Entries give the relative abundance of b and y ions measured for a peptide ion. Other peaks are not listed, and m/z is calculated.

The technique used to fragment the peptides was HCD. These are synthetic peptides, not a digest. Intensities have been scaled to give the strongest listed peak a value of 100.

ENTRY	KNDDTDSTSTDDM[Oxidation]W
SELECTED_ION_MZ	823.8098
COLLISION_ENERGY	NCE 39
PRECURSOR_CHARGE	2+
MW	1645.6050
# M/Z|Abund|label
205.097|65|y1
243.145|46|b2
352.133|85|y2
358.172|69|b3
467.159|15|y3
473.199|69|b4
574.247|35|b5
689.274|100|b6
776.306|31|b7
877.353|31|b8
964.385|15|b9
1180.460|8|b11
1295.487|15|b12

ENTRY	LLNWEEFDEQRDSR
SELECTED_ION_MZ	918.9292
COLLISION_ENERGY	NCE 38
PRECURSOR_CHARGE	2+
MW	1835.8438
# M/Z|Abund|label
175.119|13|y1
227.175|24|b2
262.151|100|y2
341.218|20|b3
377.178|8|y3
453.207|1|y7++
526.741|6|y8++
591.263|7|y9++
655.784|1|y10++
661.338|4|y5
748.824|4|y11++
790.380|10|y6
805.845|6|y12++
862.387|5|y13++
1052.476|2|y8
1181.518|2|y9
1310.561|2|y10
1575.707|16|b12

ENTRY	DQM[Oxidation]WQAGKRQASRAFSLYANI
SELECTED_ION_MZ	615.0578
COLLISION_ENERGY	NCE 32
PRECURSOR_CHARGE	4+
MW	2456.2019
# M/Z|Abund|label
132.102|47|y1
244.093|32|b2
246.145|15|y2
317.182|1|y3
391.128|19|b3
559.264|2|b9++
577.208|2|b4
622.301|30|b16+++
623.293|1|b10++
659.995|100|b17+++
714.350|79|b18+++
738.029|40|b19+++
776.043|20|b20+++
827.430|12|y7
876.979|5|y16++
932.947|12|b16++
989.489|55|b17++
1071.021|23|b18++
1106.539|16|b19++